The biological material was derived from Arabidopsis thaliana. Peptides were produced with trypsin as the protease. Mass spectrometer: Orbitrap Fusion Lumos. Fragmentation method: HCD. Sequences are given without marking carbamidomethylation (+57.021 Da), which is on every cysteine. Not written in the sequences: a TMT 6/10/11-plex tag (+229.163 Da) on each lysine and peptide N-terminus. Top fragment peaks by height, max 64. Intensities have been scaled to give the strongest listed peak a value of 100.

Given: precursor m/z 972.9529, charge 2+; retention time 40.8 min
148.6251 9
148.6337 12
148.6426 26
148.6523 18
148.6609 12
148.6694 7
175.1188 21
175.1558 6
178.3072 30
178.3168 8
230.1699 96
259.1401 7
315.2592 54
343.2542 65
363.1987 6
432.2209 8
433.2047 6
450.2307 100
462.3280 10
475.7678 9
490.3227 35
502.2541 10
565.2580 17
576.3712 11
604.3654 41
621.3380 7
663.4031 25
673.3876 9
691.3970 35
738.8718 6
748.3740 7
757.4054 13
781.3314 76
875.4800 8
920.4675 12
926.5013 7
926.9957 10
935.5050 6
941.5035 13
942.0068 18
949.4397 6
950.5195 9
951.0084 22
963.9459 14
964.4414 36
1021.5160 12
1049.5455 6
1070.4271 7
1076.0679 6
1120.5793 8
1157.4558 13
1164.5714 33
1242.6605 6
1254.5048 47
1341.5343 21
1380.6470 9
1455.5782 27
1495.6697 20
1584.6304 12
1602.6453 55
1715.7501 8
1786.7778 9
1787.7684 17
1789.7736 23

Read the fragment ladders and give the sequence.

From precursor m/z 972.9529 and charge 2+, the neutral mass comes to 1943.891 Da.

y series | from C-terminus | start H2O + H+ (19.018):
y1 175.1188: +156.1010 = R
y3 363.1987: +188.0799 = a gap that could be G + M, or S + T
y4 450.2307: +87.0320 = S
y5 565.2580: +115.0273 = D
y7 781.3314: +216.0734 = a gap that could be D + T, or E + S
y ion 1070.4271: +289.0957 = an open gap
y ion 1157.4558: +87.0287 = S
y ion 1254.5048: +97.0490 = P
y ion 1341.5343: +87.0295 = S
y ion 1455.5782: +114.0439 = N
y ion 1602.6453: +147.0671 = F
Interval from the last y ion to the full peptide (MH+): 342.25 = L/I with the terminal +229.16

From a start of one proton (1.007), the b ions read from the N-terminal end:
b1 343.2542: +342.2469 = L/I with the terminal +229.16
b2 490.3227: +147.0685 = F
b3 604.3654: +114.0427 = N
b4 691.3970: +87.0316 = S
b6 875.4800: +184.0830 = a gap that could be P + S
b8 1049.5455: +174.0655 = perhaps S + S
b9 1164.5714: +115.0259 = D
b11 1380.6470: +216.0756 = a gap that could be D + T, or E + S
b12 1495.6697: +115.0227 = D

These singly charged ions give only part of the sequence: LFNSPS<174.0655>D<216.0756>DS<188.0799>R. L is written for L/I.

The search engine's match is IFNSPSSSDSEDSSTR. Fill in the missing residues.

- SS: calculated 174.064, observed 174.0655
- SE: calculated 216.075, observed 216.0756
- ST: calculated 188.080, observed 188.0799
Whole peptide: calculated 1943.891 Da, measured 1943.891.

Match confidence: near certain
Peak labels: 175.1188 is y1 | 230.1699 is intact tag | 259.1401 is y2-NH3 | 315.2592 is a1 | 343.2542 is b1 | 363.1987 is y3 | 432.2209 is y4-H2O | 433.2047 is y4-NH3 | 450.2307 is y4 | 462.3280 is a2 | 490.3227 is b2 | 565.2580 is y5 | 576.3712 is a3 | 604.3654 is b3 | 663.4031 is a4 | 673.3876 is b4-H2O | 691.3970 is b4 | 781.3314 is y7 | 875.4800 is b6 | 963.9459 is precursor-H2O^2 | 964.4414 is precursor-NH3^2 | 1049.5455 is b8 | 1070.4271 is y10 | 1157.4558 is y11 | 1164.5714 is b9 | 1254.5048 is y12 | 1341.5343 is y13 | 1380.6470 is b11 | 1455.5782 is y14 | 1495.6697 is b12 | 1584.6304 is y15-H2O | 1602.6453 is y15